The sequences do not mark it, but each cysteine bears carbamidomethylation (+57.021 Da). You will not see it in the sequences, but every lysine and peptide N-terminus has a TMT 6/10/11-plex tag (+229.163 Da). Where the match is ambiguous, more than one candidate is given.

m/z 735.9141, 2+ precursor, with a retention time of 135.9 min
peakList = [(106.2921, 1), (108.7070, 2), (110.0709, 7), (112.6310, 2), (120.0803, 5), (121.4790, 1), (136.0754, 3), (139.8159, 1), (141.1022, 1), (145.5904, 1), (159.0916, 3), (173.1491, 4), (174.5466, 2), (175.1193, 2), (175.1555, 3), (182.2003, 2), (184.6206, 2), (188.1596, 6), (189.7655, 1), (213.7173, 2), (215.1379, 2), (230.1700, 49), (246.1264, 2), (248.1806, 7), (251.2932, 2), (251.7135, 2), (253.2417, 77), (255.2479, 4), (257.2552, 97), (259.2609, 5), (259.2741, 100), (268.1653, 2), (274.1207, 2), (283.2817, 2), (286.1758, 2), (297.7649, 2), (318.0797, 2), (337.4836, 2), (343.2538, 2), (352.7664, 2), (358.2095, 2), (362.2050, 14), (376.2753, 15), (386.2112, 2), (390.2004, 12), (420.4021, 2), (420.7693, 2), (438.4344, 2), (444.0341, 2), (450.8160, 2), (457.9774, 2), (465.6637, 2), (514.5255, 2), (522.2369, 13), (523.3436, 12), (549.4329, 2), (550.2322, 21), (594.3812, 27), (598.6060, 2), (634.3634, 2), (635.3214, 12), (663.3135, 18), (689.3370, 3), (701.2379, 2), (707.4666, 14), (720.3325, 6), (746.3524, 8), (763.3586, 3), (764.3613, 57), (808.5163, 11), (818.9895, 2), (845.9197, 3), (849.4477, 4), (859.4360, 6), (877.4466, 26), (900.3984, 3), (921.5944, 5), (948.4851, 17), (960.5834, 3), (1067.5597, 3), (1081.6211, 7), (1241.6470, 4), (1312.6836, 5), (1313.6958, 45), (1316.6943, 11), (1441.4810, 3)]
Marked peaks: 376.28 (y1), 523.34 (y2), 594.38 (y3), 707.47 (y4), 808.52 (y5), 921.59 (y6), 1081.62 (y7), 390.20 (b1), 550.23 (b2), 663.31 (b3), 764.36 (b4), 877.45 (b5), 948.49 (b6), 746.35 (b4-H2O), 859.44 (b5-H2O), 362.21 (a1), 522.24 (a2), 635.32 (a3), 849.45 (a5), 268.17 (internal TIA-H2O), 286.18 (internal TIA), 120.08 (F immonium), 230.17 (tag ion)
Best candidate: CCLTIAFK, 99%
Precursor mass error: -0.3 ppm
Share of listed intensity explained: 43%
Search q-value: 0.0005
Protein match: Actin-interacting protein 1 (MGAL_10B076930, A0A8B6HDB4)
Residues: 149-156
Taxon: Mytilus galloprovincialis

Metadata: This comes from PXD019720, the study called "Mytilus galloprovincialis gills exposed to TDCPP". The specimen is from Mytilus galloprovincialis. The sample: run type: fraction series; material: gills; mixed conditions: control, solvent control (acetone) and TDCPP 10 µg/L at 7 and 28 days; extract: high pH reversed-phase peptide fraction; fraction: fraction 8. The peptides come from proteins digested with trypsin. Run on LTQ Orbitrap Elite.